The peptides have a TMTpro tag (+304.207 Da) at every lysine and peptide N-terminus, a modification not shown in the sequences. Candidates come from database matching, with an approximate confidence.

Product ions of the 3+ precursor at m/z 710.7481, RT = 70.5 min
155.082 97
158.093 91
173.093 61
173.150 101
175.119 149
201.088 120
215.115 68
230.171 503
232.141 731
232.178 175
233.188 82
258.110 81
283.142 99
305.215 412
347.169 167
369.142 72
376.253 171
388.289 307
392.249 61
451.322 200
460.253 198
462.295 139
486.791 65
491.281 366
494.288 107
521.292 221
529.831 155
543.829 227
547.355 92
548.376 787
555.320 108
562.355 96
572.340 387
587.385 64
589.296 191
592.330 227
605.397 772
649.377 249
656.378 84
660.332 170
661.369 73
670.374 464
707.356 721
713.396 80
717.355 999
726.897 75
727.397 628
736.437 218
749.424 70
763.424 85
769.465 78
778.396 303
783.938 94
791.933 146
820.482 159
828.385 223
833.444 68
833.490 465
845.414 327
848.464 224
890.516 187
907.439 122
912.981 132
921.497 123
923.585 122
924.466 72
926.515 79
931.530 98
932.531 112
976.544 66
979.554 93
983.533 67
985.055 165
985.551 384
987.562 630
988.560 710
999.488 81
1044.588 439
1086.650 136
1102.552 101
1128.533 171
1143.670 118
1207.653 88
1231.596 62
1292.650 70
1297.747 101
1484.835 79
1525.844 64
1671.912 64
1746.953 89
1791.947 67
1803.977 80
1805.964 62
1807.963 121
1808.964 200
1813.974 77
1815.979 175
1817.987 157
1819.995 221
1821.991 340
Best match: ADKYGPGPMGPK
How sure: 0.99
Modified residues: only the fixed ones
Monoisotopic mass: 2129.2125 Da
Precursor error: +4.7 ppm
Matched intensity: 37%
Precursor neutral mass: 2129.222 Da
Fragment ions:
* 305.215 = tag ion
* 376.253 = b1
* 451.322 = y1
* 462.295 = b3++
* 491.281 = b2
* 494.288 = y7++
* 543.829 = b4++
* 548.376 = y2
* 572.340 = b5++
* 587.385 = y3-H2O
* 605.397 = y3
* 649.377 = b7++
* 736.437 = y4
* 763.424 = b9++
* 791.933 = b10++
* 820.482 = y10++
* 833.490 = y5
* 890.516 = y6
* 923.585 = b3
* 987.562 = y7
* 988.560 = y7 13C
* 1044.588 = y8
* 1086.650 = b4
* 1143.670 = b5
* 1207.653 = y9
* 1297.747 = b7
* 1525.844 = b9

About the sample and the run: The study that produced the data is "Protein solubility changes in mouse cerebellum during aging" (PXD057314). Sample organism: Mus musculus. The study examines how protein solubility in mouse cerebellum changes with age, profiling soluble and insoluble (insolubilome) tissue fractions. Samples were pooled in one 18-plex TMT set, and each run is one basic pH reverse phase fraction of that pooled mix. Conditions of this sample: run type: fraction series; material: cerebellum; fraction: 20. Enzymatic digestion was performed using trypsin. The measurements used Orbitrap Exploris 480 as the mass spectrometer and HCD for fragmentation.